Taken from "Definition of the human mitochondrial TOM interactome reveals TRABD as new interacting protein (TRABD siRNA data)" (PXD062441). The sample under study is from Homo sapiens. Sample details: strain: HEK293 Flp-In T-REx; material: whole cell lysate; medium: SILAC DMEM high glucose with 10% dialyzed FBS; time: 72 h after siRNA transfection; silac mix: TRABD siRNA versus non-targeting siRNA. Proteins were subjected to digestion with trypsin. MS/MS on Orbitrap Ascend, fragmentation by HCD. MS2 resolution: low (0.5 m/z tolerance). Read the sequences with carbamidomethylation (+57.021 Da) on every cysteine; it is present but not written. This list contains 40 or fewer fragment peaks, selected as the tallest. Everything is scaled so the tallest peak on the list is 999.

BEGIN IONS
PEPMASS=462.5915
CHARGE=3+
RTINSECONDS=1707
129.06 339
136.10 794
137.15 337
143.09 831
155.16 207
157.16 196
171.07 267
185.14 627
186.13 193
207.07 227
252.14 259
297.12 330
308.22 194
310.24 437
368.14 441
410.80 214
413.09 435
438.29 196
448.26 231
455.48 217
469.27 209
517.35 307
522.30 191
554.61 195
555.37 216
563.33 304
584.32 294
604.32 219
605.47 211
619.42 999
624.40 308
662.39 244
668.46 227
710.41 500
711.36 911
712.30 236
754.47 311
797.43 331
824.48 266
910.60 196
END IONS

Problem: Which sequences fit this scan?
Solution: AQAAAPASVPAQAPK(+8) (near certain, 99%)

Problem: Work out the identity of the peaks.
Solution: 155.16 -> y1 | 252.14 -> y2 | 310.24 -> y6++ | 413.09 -> b5 | 522.30 -> y5 | 619.42 -> y6 | 668.46 -> b8

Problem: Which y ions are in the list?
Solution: y1, y2, y5 and y6.

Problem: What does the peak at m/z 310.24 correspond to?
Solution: The annotation at m/z 310.24 is y6++, which stands for the last 6 residues (PAQAPK), charge 2+.

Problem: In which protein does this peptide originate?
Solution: Large ribosomal subunit protein eL29 (RPL29, P47914), residues 135 to 149.

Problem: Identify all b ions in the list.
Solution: b5 and b8.